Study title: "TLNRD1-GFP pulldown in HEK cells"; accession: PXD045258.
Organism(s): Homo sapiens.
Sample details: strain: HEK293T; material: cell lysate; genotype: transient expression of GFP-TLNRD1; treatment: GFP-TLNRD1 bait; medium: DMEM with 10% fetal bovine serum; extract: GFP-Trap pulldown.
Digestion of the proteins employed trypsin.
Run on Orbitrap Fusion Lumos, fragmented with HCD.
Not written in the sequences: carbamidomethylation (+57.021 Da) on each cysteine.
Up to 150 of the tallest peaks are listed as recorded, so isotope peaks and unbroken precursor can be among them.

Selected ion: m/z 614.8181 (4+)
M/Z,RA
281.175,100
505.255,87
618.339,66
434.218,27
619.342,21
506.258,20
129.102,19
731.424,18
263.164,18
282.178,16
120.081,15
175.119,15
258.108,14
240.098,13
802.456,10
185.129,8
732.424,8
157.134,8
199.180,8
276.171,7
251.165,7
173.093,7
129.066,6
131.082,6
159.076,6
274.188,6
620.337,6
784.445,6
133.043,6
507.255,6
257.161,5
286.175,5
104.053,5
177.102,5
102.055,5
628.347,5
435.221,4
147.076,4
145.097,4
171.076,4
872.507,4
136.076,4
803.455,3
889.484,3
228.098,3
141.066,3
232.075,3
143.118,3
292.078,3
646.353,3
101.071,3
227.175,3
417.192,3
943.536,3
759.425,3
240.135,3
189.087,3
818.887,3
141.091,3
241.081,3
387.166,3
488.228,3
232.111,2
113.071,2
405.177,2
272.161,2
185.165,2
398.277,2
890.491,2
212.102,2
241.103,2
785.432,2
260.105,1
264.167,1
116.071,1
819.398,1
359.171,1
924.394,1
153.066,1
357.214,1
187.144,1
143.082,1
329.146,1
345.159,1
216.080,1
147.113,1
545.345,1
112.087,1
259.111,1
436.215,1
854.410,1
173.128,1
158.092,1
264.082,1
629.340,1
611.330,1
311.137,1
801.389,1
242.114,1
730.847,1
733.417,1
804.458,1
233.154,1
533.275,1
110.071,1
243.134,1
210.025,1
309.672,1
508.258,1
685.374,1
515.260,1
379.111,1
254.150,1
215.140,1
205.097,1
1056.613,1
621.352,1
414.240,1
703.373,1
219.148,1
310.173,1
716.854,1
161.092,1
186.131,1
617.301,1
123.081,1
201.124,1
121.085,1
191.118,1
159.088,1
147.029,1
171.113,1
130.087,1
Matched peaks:
* 505.255 = y4
* 618.339 = y5
* 434.218 = y3
* 619.342 = y5 13C
* 506.258 = y4 13C
* 731.424 = y6
* 120.081 = Imm-F
* 175.119 = y1
* 258.108 = b2
* 240.098 = b2-H2O
* 185.129 = internal AL
* 732.424 = y6 13C
* 157.134 = internal AL-CO
* 199.180 = internal LL-CO
* 276.171 = internal FK
* 131.082 = internal SA-CO
* 159.076 = internal SA
* 274.188 = y2
* 133.043 = Imm-C(cam)
* 257.161 = y2-NH3
* 104.053 = Imm-M
* 102.055 = a1
* 628.347 = b5-H2O
* 435.221 = y3 13C
* 171.076 = internal ST-H2O
* 141.066 = internal SA-H2O
* 232.075 = internal AC
* 143.118 = internal LG-CO
* 292.078 = internal CM
* 646.353 = b5
* 101.071 = Imm-Q
* 227.175 = internal LL
* 417.192 = y3-NH3
* 189.087 = internal ST
* 818.887 = b15-H2O++
* 241.081 = b2-NH3
* 387.166 = b3-H2O
* 488.228 = y4-NH3
* 232.111 = internal CV-CO
* 405.177 = b3
* 272.161 = internal SAL
* 398.277 = internal KLGV
* 241.103 = b2-H2O 13C
* 260.105 = internal CV
* 345.159 = internal LAC
* 112.087 = Imm-R-NH3
* 259.111 = b2 13C
* 854.410 = b16-H2O++
* 158.092 = y1-NH3
* 264.082 = internal CM-CO
* 533.275 = b4
* 309.672 = y5++
* 685.374 = b6-H2O
* 515.260 = b4-H2O
* 379.111 = internal CMS
* 254.150 = internal SAL-H2O
* 703.373 = b6
* 161.092 = internal ST-CO
* 186.131 = internal AL 13C
* 121.085 = Imm-F 13C
* 171.113 = internal LG
Putative peptide: EQFKLGVKCMSTSASALLACVR - almost certain
Modified residues: only the fixed ones
Mass error: +1.9 ppm
Backbone bonds with an ion: 11 of 21